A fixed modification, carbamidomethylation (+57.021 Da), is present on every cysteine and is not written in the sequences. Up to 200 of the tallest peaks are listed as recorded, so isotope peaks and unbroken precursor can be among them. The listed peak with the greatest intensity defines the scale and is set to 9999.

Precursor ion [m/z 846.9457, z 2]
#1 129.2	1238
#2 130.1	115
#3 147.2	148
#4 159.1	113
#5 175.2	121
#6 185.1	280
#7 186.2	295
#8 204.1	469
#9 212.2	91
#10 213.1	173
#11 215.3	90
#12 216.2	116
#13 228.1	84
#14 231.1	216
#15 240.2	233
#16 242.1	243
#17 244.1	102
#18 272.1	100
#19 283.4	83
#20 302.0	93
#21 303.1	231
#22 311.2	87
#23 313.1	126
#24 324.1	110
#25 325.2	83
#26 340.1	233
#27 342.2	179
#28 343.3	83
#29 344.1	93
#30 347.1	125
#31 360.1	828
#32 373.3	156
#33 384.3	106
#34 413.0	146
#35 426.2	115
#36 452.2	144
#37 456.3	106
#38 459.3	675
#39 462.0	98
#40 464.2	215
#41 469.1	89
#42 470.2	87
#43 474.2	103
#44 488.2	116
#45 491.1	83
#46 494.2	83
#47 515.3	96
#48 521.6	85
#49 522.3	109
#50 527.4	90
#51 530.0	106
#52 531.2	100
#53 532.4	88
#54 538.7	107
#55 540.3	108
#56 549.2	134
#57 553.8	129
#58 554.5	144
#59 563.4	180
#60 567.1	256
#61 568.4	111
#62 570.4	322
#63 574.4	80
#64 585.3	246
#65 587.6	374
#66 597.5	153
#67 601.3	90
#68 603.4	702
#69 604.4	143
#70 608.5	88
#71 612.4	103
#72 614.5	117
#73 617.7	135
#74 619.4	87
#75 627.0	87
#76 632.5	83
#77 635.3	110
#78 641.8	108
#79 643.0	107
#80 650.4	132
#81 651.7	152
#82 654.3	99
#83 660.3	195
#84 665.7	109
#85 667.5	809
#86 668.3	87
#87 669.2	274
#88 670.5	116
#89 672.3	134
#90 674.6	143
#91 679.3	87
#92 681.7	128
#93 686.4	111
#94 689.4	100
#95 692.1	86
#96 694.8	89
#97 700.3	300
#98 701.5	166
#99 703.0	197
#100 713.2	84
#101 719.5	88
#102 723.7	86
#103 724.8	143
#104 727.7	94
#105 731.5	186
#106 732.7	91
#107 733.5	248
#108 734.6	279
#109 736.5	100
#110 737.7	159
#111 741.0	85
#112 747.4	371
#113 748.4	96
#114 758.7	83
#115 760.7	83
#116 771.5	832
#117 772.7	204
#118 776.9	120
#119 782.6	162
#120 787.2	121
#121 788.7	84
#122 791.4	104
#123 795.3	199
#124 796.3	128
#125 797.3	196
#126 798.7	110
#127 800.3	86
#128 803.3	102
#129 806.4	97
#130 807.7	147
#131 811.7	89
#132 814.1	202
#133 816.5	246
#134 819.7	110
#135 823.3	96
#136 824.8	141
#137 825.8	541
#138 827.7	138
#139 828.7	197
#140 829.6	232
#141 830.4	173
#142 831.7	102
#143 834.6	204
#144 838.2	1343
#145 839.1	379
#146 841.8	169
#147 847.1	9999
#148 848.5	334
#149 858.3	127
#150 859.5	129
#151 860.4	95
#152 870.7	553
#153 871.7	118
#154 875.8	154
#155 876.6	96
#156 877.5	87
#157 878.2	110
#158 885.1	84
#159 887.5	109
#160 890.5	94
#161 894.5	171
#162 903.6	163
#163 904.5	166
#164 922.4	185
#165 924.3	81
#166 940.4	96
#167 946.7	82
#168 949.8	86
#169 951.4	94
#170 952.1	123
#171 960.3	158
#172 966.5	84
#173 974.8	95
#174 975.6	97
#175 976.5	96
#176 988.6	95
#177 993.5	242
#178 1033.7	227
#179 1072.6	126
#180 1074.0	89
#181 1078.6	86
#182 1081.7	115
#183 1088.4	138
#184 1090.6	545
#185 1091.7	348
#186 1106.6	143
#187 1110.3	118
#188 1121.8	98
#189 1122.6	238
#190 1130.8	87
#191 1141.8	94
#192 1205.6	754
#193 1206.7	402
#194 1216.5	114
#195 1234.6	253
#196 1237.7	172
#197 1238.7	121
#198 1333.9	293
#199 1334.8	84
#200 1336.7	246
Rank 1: [+27.9949]-TTEKDGYVALQVGVGK
Probability correct: 90%
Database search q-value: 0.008 | Protein match: Large ribosomal subunit protein uL3 (rplC, A9W4Q1) | Location: 40-55 | Neutral mass: 1691.877 Da | Stretches of unproven order: T1-T2, V12-G13
Marked peaks: 838.2 is precursor-H2O++, 129.2 is y1-H2O, 771.5 is y8, 360.1 is b3 or y4, 667.5 is y13++ or b12++, 1205.6 is y12, 603.4 is b5, 459.3 is y5, 870.7 is y9, 1090.6 is y11, 204.1 is y2, 1091.7 is y11 iso1, 700.3 is y7, 186.2 is y2-H2O, 1333.9 is y13, 1234.6 is b11, 585.3 is b5-H2O, 993.5 is b9, 303.1 is y3, 1033.7 is y10, 231.1 is b2, 772.7 is y8 iso1, 795.3 is a7, 660.3 is b6, 922.4 is b8, 213.1 is b2-H2O, 147.2 is y1, 604.4 is b5 iso1, 1106.6 is b10, 871.7 is y9 iso1, 488.2 is b4, 1216.5 is b11-H2O, 806.4 is b7-NH3, 823.3 is b7, 1334.8 is y13 iso1

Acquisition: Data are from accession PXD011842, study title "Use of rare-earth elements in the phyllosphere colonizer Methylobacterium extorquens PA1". Sample source (organism): Methylorubrum extorquens PA1. Experimental condition: strain: PA1; material: bacterial cells. The protease used was trypsin. Recorded with HCD fragmentation (instrument: Orbitrap Fusion). Fragments were measured at unit resolution, so match them within 0.5 m/z.